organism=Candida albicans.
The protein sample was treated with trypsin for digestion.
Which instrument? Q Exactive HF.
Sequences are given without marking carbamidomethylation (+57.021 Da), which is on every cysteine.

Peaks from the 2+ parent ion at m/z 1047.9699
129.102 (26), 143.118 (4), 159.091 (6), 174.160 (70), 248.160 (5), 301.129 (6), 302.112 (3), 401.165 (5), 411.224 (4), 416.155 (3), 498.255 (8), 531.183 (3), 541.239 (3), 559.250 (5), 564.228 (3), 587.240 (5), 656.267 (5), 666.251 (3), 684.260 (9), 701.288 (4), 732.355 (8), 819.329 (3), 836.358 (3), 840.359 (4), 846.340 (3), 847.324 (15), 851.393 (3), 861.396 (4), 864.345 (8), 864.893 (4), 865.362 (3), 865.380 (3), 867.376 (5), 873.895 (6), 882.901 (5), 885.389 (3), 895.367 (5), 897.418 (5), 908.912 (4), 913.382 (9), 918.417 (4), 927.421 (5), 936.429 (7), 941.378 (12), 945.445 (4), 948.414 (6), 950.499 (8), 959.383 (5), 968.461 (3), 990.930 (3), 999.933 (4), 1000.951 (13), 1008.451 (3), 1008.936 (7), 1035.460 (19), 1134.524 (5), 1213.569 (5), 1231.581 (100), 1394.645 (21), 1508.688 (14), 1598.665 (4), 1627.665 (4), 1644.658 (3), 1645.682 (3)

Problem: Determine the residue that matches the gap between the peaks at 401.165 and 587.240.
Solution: Peak-to-peak difference 186.075; matches tryptophan (W), residue mass 186.079.

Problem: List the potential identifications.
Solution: GLN(+0.98)DWNYPVSSESFSYTK [probable, 95%]

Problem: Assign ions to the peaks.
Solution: 1231.581 = y11, 129.102 = y1-H2O, 1394.645 = y12, 1035.460 = y9, 847.324 = b7-NH3, 1508.688 = y13, 684.260 = b6-NH3, 864.345 = b7, 498.255 = y4, 732.355 = y6, 159.091 = immonium W, 301.129 = internal-WN, 559.250 = y10-NH3++, 401.165 = b4, 587.240 = b5, 1134.524 = y10, 248.160 = y2, 1213.569 = y11-H2O, 861.396 = y7, 701.288 = b6, 411.224 = y3, 143.118 = a2, 836.358 = a7, 302.112 = internal-DW, 531.183 = internal-N(+0.98)DWN, 846.340 = b7-H2O, 416.155 = internal-DWN